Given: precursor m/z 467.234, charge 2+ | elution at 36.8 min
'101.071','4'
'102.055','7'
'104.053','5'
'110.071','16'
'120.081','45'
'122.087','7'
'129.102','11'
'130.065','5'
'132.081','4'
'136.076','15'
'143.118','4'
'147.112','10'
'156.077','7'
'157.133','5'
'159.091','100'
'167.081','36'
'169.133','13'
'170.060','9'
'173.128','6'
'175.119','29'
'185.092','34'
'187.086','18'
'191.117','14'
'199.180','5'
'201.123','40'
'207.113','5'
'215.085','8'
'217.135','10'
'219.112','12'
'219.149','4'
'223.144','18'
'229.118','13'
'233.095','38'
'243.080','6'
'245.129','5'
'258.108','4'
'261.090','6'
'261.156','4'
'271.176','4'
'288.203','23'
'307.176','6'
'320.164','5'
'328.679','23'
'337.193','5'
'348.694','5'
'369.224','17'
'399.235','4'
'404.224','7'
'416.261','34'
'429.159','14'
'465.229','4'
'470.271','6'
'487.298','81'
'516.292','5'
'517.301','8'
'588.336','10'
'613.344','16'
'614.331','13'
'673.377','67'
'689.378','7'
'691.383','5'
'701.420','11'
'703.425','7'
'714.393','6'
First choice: EMWAQLR
Probability: 99%
Modified residues: none; Explained intensity: 47%; Bonds covered: 5 of 6; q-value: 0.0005; Taxon: Escherichia coli; Measured neutral mass: 932.453 Da; Order not shown by the fragments: E1-M2
Explained peaks:
mz,ion
175.12,y1+
288.20,y2+
416.26,y3+
487.30,y4+
673.38,y5+
337.19,y5++
261.09,b2+
271.18,y2-NH3+
399.24,y3-NH3+
470.27,y4-NH3+
328.68,y5-NH3++
243.08,b2-H2O+
429.16,b3-H2O+
102.06,a1+
233.10,a2+
101.07,imm Q
104.05,imm M
159.09,imm W
Probable second peptide in the scan: AFTPFPPR, 2+, precursor 466.75. Ions: b2+ 219.11, y3+ 369.22, y4+ 516.29, y5+ 613.34, y6+ 714.39

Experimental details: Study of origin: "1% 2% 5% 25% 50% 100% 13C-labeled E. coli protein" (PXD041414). The sample comes from Escherichia coli. Experimental condition: material: cells; medium: M9 minimal medium with glucose; extract: TCA-acetone protein extract, FASP tryptic digest; treatment: 13C-glucose labelling; dose: 5% 13C atom abundance. The proteins were cleaved with trypsin. MS instrument: Orbitrap Fusion | fragmentation: HCD.